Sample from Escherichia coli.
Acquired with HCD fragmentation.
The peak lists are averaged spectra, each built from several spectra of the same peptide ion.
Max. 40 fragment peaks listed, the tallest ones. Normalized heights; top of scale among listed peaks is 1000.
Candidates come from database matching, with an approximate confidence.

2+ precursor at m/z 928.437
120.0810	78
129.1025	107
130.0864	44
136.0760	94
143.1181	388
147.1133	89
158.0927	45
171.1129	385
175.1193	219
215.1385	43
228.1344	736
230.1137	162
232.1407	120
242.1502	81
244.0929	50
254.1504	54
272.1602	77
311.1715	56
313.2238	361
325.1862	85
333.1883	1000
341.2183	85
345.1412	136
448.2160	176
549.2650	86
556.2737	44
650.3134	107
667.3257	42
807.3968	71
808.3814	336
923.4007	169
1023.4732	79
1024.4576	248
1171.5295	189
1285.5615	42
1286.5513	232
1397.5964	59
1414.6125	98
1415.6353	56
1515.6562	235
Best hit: VAGITQDFTDGTTTN(deam)TGR (secure)
Modified residues: deamidation on N15; Monoisotopic mass: 1854.8596 Da; Matched intensity: 89%; Taxon: Escherichia coli
Peak identities: 120.0810 is immonium F, 143.1181 is a2, 158.0927 is y1-NH3, 171.1129 is b2, 175.1193 is y1, 215.1385 is int(IT), 228.1344 is b3, 230.1137 is int(TQ), 232.1407 is y2, 242.1502 is int(AGI), 244.0929 is int(QD), 254.1504 is int(GIT-H2O), 272.1602 is int(GIT), 313.2238 is a4, 333.1883 is y3, 341.2183 is b4, 345.1412 is int(TQD), 448.2160 is y4, 549.2650 is y5, 650.3134 is y6, 808.3814 is y8, 923.4007 is y9, 1024.4576 is y10, 1171.5295 is y11, 1286.5513 is y12, 1397.5964 is y13-NH3, 1414.6125 is y13, 1415.6353 is y13 13C, 1515.6562 is y14